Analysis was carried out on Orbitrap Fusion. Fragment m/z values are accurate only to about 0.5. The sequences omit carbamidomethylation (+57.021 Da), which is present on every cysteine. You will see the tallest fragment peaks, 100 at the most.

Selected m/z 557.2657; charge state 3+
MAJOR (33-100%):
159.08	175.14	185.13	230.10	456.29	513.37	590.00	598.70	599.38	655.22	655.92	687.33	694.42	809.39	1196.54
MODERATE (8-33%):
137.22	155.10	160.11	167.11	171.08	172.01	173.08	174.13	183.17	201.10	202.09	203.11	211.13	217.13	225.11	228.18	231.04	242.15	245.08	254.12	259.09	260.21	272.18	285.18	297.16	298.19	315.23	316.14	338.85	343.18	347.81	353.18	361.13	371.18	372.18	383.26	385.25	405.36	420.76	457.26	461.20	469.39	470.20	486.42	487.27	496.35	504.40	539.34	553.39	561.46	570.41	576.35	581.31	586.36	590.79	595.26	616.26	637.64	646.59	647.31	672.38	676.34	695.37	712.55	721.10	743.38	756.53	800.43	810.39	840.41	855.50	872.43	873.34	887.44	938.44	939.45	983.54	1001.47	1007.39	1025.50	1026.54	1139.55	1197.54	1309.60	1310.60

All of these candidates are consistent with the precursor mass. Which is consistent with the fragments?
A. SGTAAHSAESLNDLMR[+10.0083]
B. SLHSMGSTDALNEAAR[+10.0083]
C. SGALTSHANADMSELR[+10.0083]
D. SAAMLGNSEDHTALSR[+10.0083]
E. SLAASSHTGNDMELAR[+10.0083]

Answer: D, SAAMLGNSEDHTALSR[+10.0083].

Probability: 99%
Fragment annotation: 185.13 (y1), 272.18 (y2), 385.25 (y3), 456.29 (y4), 694.42 (y6), 347.81 (y6(2+)), 809.39 (y7), 405.36 (y7(2+)), 938.44 (y8), 1025.50 (y9), 513.37 (y9(2+)), 1139.55 (y10), 570.41 (y10(2+)), 1196.54 (y11), 598.70 (y11(2+)), 1309.60 (y12), 655.22 (y12(2+)), 721.10 (y13(2+)), 756.53 (y14(2+)), 159.08 (b2), 230.10 (b3), 361.13 (b4), 743.38 (b15(2+)), 167.11 (y1-H2O), 254.12 (y2-H2O), 539.34 (y5-H2O), 676.34 (y6-H2O), 343.18 (b4-H2O), 202.09 (a3), 457.26 (y4 isotope), 695.37 (y6 isotope), 810.39 (y7 isotope), 939.45 (y8 isotope), 1026.54 (y9 isotope), 1197.54 (y11 isotope), 1310.60 (y12 isotope)